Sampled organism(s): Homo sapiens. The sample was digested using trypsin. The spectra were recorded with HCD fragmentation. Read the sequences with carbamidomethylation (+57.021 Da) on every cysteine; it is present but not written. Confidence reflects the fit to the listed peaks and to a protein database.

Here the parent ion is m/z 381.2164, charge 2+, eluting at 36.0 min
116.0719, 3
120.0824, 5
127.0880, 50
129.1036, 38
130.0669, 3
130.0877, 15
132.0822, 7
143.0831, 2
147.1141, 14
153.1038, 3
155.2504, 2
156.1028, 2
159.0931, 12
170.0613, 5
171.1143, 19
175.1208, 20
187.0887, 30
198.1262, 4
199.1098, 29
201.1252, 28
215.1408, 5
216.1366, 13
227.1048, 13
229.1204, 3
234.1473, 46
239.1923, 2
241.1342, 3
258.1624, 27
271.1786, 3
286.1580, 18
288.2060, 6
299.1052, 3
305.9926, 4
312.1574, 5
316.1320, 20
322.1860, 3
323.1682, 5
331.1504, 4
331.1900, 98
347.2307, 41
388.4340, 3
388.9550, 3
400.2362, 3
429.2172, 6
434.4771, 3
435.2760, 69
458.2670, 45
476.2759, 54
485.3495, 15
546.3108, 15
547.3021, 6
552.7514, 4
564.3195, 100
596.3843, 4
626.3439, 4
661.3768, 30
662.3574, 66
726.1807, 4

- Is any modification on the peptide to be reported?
  None to report.

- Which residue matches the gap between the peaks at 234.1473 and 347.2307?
  That is a gap of 113.0834, so it matches leucine or isoleucine (L/I) (residue mass 113.0841).

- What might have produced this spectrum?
  VWELSK (firm, 99%)

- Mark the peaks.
  y1 +K 147.1141 | y2 +S 234.1473 | y3 +L 347.2307 | y4 +E 476.2759 | y5 +W 662.3574 | b2 +VW 286.1580 | y1-H2O 129.1036 | y1-NH3 130.0877 | y2-H2O 216.1366 | y4-H2O 458.2670 | y5-NH3^2 323.1682 | a2 258.1624 | int WEL 429.2172 | immonium W 159.0931